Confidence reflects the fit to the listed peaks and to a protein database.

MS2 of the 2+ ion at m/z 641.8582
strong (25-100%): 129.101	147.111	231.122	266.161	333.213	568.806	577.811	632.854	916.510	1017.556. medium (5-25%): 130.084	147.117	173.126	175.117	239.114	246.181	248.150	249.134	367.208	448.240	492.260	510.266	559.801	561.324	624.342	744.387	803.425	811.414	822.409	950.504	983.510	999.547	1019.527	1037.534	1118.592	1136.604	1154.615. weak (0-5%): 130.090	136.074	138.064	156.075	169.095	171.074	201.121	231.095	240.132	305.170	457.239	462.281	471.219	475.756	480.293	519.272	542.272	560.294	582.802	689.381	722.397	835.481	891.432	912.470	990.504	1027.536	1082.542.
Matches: {"KHTLNQIDSVK": "secure, 99%"}
Modified residues: none
Elemental formula: C55H95N17O18
Theoretical neutral mass: 1281.7041 Da
Matched intensity: 80%
Cleavages seen: 10 of 10
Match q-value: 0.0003
Source protein: Alpha-2-HS-glycoprotein (AHSG, P12763)
Protein's organism: Bos taurus
Measured neutral mass: 1281.702 Da
Order not fixed by the main ion series: none
Matched peaks:
129.101  y1-H2O
130.084  y1-NH3
147.111  y1
239.114  internal HT
246.181  y2
248.150  b2-H2O
249.134  b2-NH3
266.161  b2
333.213  y3
367.208  b3
448.240  y4
457.239  internal TLNQ
462.281  b4-H2O
471.219  internal NQID
475.756  b8^2
480.293  b4
510.266  b9-H2O^2
519.272  b9^2
559.801  b10-H2O^2
560.294  b10-NH3^2
561.324  y5
568.806  b10^2
577.811  y10^2
632.854  precursor-H2O^2
689.381  y6
722.397  b6
803.425  y7
835.481  b7
916.510  y8
950.504  b8
999.547  y9-H2O
1017.556  y9
1019.527  b9-H2O
1037.534  b9
1118.592  b10-H2O
1136.604  b10
1154.615  y10

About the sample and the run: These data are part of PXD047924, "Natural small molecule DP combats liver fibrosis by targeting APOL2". Species sampled: Homo sapiens. Experimental condition: strain: LX-2; material: hepatic stellate cell lysate (in vitro labeling); comparison: 10 µM DP-PT probe versus 10 µM DP-PT probe plus 50 µM DP. Proteins were proteolysed with trypsin. These are HCD spectra acquired on Q Exactive.